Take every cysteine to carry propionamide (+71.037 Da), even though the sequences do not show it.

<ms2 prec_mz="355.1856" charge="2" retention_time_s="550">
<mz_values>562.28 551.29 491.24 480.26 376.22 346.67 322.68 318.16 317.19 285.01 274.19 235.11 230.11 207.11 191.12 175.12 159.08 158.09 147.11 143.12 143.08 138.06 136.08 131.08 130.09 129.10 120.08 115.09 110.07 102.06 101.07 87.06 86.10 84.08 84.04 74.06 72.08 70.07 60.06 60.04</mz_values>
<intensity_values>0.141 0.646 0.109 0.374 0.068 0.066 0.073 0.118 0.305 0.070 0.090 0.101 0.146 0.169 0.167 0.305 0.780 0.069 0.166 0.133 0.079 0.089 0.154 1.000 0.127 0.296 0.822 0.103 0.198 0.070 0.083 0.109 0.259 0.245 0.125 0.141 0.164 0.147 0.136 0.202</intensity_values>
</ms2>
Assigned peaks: 60.04 a1, 115.09 internal AA-CO, 131.08 a2, 136.08 Imm-Y, 143.08 internal AA, 158.09 y1-NH3, 159.08 b2, 175.12 y1, 207.11 internal AY-CO, 230.11 b3, 235.11 internal AY, 317.19 y3, 346.67 prec-NH3(2+), 480.26 y4, 551.29 y5
Best match: SAAYAAR - 55%

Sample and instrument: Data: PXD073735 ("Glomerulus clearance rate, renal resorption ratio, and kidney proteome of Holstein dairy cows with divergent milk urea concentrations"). The origin of the sample is Bos taurus. Enzyme used for proteolysis: trypsin. Instrument | Q Exactive HF.